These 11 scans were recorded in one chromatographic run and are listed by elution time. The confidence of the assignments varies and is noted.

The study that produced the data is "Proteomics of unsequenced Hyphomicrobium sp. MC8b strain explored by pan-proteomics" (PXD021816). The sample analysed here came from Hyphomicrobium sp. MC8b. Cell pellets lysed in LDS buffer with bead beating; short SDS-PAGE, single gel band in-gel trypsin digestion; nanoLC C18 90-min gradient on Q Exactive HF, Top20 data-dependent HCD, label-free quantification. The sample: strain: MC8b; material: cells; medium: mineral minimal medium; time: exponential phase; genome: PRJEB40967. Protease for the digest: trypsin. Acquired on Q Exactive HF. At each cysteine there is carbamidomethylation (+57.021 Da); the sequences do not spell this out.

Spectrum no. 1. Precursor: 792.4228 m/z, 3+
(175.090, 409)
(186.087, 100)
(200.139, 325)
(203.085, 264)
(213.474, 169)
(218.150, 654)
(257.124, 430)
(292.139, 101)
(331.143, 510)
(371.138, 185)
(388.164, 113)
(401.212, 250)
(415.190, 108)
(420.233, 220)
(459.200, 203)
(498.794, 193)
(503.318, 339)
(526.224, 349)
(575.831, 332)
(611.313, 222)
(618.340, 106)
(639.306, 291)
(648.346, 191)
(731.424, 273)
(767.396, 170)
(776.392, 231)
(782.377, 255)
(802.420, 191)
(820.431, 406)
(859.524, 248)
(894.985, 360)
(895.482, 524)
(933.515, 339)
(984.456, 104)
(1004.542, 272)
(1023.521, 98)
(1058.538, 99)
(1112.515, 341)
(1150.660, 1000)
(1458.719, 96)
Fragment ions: none
Suggested sequence: no reliable match

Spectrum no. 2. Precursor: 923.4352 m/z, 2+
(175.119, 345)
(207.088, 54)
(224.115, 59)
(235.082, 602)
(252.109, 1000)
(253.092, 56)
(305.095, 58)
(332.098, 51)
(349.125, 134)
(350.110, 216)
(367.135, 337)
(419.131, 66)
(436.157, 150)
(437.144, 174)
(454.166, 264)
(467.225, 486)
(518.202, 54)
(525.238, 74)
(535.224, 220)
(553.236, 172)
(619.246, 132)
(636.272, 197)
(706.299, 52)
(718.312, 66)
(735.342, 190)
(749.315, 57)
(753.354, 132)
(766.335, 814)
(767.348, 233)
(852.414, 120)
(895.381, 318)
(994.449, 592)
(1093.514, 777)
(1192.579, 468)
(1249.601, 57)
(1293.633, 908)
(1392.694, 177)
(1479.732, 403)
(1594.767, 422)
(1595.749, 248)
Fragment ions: y_1 = 175.119, y_11 = 1293.633, y_12 = 1392.694, y_13 = 1479.732, y_14 = 1594.767, b_2 = 252.109, b_3 = 367.135, b_4 = 454.166, b_5 = 553.236, b_2-NH3 = 235.082, b_3-H2O = 349.125, b_3-NH3 = 350.110, b_4-H2O = 436.157, b_4-NH3 = 437.144, b_5-H2O = 535.224, a_2 = 224.115, a_5 = 525.238, int. HD = 253.092
Suggested sequence: NHDSVAVIVET[Formyl]EDYAR (prob. 35%) / something unlisted (prob. 65%)

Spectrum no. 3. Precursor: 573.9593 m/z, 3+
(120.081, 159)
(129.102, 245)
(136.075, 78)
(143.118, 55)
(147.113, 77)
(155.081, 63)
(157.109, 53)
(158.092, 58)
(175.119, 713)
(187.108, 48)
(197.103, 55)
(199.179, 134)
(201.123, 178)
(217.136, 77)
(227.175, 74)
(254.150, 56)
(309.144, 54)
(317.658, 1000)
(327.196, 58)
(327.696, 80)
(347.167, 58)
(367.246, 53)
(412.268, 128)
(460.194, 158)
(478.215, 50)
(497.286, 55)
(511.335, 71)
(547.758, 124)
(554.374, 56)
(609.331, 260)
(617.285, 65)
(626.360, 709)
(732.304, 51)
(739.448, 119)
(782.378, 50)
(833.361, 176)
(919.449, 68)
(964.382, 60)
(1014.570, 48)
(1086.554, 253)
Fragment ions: none
Suggested sequence: no confident match

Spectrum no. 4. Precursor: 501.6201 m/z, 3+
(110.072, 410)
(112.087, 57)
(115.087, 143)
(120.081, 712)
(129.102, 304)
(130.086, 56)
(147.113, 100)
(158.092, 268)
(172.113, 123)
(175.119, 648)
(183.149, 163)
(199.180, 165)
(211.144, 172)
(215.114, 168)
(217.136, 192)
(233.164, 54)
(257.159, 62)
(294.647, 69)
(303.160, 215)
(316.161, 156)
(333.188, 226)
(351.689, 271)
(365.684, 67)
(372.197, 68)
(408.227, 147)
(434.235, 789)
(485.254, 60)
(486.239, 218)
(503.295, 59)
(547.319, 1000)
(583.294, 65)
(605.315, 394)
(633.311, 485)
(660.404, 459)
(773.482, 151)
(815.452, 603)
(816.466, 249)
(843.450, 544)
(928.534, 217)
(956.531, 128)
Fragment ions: y_1 = 175.119, y_3 = 333.188, y_4 = 434.235, y_5 = 547.319, y_6 = 660.404, y_7 = 773.482, b_3 = 372.197, b_4 = 486.239, b_5 = 633.311, b_6++ = 365.684, b_7 = 843.450, b_8 = 956.531, y_1-NH3 = 158.092, y_2-NH3 = 215.114, y_3-NH3 = 316.161, a_5 = 605.315, a_7 = 815.452, a_8 = 928.534, int. PL-CO = 183.149, int. PL = 211.144, immonium R-NH3 = 112.087, immonium F = 120.081
Suggested sequence: SNR[Methyl]NFPLILTTGR (prob. 85%) / something unlisted (prob. 15%)

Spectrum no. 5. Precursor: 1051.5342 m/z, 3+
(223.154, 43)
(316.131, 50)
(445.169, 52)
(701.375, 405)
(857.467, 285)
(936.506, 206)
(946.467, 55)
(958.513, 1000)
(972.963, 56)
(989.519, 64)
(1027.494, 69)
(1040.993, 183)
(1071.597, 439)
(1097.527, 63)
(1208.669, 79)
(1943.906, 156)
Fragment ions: y_6 = 701.375, y_8 = 857.467, y_9 = 958.513, b_2 = 316.131, b_3 = 445.169, b_7 = 989.519
Suggested sequence: WEEFIKRPEHSPEAMEPVTGVPAQMVR with an M+2 precursor (prob. 60%) / something unlisted (prob. 40%)

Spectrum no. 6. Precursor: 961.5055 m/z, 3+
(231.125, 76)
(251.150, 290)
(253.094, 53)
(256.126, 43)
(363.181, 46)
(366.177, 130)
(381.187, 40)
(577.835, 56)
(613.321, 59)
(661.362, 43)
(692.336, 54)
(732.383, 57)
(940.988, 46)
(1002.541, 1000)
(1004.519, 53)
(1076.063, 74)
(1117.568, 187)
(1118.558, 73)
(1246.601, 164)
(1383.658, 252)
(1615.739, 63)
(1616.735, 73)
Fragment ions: none
Suggested sequence: unassigned

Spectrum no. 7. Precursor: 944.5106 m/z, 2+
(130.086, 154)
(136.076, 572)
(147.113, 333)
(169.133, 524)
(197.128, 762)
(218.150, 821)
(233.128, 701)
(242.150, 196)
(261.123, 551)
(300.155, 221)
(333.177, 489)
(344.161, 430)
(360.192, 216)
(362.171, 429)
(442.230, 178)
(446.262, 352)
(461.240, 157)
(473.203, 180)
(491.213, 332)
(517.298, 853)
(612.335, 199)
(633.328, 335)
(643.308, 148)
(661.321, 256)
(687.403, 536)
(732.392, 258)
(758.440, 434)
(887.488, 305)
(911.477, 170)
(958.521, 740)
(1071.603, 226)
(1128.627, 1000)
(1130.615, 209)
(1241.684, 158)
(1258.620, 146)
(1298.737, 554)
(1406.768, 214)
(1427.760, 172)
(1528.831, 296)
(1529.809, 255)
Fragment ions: none
Suggested sequence: unknown

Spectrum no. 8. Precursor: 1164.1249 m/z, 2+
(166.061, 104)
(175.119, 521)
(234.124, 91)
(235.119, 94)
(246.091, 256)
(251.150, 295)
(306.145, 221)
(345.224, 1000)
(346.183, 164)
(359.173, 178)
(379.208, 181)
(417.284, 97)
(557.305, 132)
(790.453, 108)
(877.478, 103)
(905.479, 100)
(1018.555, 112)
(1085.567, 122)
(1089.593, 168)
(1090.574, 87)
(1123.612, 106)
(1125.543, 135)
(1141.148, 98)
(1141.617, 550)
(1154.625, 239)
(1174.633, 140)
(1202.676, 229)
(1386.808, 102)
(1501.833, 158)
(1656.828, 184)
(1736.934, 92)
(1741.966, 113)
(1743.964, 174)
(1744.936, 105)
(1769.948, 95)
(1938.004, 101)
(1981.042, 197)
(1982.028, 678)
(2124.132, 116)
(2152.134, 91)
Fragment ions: none
Suggested sequence: unknown

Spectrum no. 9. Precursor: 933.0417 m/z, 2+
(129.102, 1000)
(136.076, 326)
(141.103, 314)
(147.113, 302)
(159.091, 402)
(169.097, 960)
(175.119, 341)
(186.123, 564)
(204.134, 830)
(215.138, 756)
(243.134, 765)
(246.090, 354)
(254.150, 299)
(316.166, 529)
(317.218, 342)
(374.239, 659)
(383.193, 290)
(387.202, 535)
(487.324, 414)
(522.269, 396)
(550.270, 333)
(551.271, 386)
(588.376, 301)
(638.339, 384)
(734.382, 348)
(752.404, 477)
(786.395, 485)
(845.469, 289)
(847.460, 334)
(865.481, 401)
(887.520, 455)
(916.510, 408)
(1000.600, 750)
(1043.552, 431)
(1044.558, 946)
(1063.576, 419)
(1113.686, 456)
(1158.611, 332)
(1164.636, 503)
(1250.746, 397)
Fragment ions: y_1 = 147.113, y_2 = 204.134, y_3 = 317.218, y_4 = 374.239, y_5 = 487.324, y_6 = 588.376, y_9 = 887.520, y_10 = 1000.600, y_11 = 1113.686, y_12 = 1250.746, b_2 = 243.134, b_8 = 865.481, b_11 = 1164.636, y_1-H2O = 129.102, y_2-H2O = 186.123, b_7-H2O = 734.382, b_8-H2O = 847.460, a_2 = 215.138
Suggested sequence: E[Methyl]VISATHILADLTLGLGK (prob. 85%) / something unlisted (prob. 15%)

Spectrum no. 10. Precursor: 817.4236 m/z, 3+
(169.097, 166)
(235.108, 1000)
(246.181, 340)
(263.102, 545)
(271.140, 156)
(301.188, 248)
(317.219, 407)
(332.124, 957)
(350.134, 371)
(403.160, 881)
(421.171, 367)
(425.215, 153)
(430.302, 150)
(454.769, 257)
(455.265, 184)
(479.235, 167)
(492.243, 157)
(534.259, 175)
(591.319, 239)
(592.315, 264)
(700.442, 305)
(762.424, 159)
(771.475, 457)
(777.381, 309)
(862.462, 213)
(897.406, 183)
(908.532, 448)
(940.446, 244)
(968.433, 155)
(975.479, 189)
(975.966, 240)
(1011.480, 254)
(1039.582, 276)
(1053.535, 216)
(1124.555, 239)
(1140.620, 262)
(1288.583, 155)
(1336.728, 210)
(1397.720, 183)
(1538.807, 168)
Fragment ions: y_2 = 246.181, y_3 = 317.219, y_4 = 430.302, y_7 = 700.442, y_8 = 771.475, y_9 = 908.532, y_9++ = 454.769, y_10 = 1039.582, y_11 = 1140.620, b_2 = 263.102, b_17++ = 975.479, a_2 = 235.108, int. AAQ = 271.140
Suggested sequence: DFAAIKDYIAW[Oxidation]TMHAAQAIAVK (prob. 90%)

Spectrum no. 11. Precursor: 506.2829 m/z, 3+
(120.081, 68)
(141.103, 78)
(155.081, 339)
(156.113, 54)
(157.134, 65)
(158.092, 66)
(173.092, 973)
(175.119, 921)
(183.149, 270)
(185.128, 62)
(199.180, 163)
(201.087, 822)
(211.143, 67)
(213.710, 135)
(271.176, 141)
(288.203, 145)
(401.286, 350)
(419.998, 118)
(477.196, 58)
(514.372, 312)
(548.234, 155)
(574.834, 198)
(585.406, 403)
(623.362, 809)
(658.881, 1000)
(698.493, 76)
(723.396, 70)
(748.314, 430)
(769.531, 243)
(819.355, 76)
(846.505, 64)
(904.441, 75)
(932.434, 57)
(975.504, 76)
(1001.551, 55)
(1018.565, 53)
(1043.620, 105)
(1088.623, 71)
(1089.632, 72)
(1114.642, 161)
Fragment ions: y_1 = 175.119, y_2 = 288.203, y_3 = 401.286, y_4 = 514.372, y_5 = 585.406, y_6 = 698.493, y_7 = 769.531, y_10++ = 574.834, y_11++ = 623.362, y_12++ = 658.881, y_13++ = 723.396, b_2 = 201.087, b_7 = 748.314, b_8 = 819.355, b_9 = 932.434, y_1-NH3 = 158.092, y_2-NH3 = 271.176, y_9-NH3 = 1018.565, a_2 = 173.092, a_9 = 904.441, int. AL-CO = 157.134, int. PL-CO = 183.149, int. AL = 185.128, int. PL = 211.143, int. PLE[Cation:Na]D = 477.196, int. PLE[Cation:Na]DA = 548.234
Suggested sequence: AEAPLEDALALLIR with a sodium ion in place of a proton (+21.982 Da) (unlocalised) (prob. 90%)